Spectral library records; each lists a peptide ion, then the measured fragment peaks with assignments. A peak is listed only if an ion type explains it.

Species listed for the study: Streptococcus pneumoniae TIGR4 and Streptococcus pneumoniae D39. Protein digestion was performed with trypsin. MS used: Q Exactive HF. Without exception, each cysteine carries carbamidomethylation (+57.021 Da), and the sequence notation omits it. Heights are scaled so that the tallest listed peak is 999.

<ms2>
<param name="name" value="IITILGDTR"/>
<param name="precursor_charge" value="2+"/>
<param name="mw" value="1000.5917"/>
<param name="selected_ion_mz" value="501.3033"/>
<productMz>86.10 175.12 199.18 227.18 276.17 310.21 328.23 448.21 561.30 775.42</productMz>
<height>999 102 683 250 620 105 143 123 233 263</height>
<label>"imm(L/I)" "y1" "a2" "b2" "y2" "b3-H2O" "b3" "y4" "y5" "y7"</label>
</ms2>
Estimated confidence: firm